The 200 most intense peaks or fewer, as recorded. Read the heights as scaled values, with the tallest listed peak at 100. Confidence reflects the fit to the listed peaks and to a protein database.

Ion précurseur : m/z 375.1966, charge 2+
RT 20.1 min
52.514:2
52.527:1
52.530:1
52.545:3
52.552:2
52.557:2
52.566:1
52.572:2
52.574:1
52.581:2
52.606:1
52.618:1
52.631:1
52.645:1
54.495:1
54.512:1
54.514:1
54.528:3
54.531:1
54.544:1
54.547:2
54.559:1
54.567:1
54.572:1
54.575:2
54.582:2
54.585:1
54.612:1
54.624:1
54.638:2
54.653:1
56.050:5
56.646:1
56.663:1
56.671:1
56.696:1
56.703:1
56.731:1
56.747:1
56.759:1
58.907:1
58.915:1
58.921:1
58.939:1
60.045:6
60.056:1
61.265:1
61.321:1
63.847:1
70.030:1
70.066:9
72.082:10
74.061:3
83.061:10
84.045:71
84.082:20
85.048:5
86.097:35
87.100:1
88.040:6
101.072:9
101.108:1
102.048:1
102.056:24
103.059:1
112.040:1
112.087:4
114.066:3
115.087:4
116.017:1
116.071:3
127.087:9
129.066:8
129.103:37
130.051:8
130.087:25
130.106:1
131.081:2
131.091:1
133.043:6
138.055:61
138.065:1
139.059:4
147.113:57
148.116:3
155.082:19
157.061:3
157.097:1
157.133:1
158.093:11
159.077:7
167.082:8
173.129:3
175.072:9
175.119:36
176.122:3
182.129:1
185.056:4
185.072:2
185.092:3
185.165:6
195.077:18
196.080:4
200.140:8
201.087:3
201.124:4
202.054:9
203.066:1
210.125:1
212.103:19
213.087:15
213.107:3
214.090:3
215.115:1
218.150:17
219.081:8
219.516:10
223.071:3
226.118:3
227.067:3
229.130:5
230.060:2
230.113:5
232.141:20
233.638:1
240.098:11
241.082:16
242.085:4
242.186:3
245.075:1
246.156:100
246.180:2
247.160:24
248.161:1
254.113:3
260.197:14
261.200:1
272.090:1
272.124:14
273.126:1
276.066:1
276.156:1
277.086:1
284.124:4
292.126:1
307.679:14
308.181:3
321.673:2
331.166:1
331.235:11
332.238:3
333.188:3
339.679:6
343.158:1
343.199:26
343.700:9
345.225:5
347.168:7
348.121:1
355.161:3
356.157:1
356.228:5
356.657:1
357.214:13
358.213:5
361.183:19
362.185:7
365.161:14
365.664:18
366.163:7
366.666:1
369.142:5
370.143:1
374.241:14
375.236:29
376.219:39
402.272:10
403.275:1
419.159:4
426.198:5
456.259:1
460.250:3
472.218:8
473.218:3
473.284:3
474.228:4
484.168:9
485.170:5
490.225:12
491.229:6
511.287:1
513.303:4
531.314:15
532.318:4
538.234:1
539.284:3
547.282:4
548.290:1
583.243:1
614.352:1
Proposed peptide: AM(+15.99)EAALK
Match probability: 0.99
Modified residues: oxidation on M2
Formula: C31H56N8O11S
Calculated monoisotopic mass: 748.3789 Da
Precursor mass error: -0.4 ppm
Matched intensity: 33%
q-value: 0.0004
From protein: Stretchin-Mlck, isoform R (Strn-Mlck, A1ZA73)
Species: Drosophila melanogaster
Neutral mass: 748.379 Da
Order not fixed by the main ion series: none
Ions assigned:
147.11 → y1 +K
260.20 → y2 +L
331.24 → y3 +A
402.27 → y4 +A
531.31 → y5 +E
339.68 → y6++ +M(+15.99)
219.08 → b2 +AM(+15.99)
348.12 → b3 +E
419.16 → b4 +A
129.10 → y1-H2O
130.09 → y1-NH3
242.19 → y2-H2O
513.30 → y5-H2O
614.35 → y6-CH4SO
307.68 → y6-CH4SO++
331.17 → y6-NH3++
155.08 → b2-CH4SO
284.12 → b3-CH4SO
355.16 → b4-CH4SO
426.20 → b5-CH4SO
539.28 → b6-CH4SO
343.20 → p-CH4SO++
84.05 → Imm-E-H2O
84.08 → Imm-K-NH3
86.10 → Imm-L/I
101.11 → Imm-K
102.06 → Imm-E
85.05 → Imm-E-H2O iso1
87.10 → Imm-L/I iso1
103.06 → Imm-E iso1
130.11 → y1-H2O iso1
131.09 → y1-NH3 iso1
148.12 → y1 iso1
261.20 → y2 iso1
308.18 → y6-CH4SO++ iso1
332.24 → y3 iso1
343.70 → p-CH4SO++ iso1
403.28 → y4 iso1
532.32 → y5 iso1

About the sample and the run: This sample is of Drosophila melanogaster origin. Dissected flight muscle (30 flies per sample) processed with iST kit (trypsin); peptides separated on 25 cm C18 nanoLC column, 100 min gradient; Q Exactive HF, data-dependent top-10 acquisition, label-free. Sample details: material: flight muscle. Digestion was done with trypsin. For these measurements the instrument was Q Exactive HF and fragmentation was done by HCD.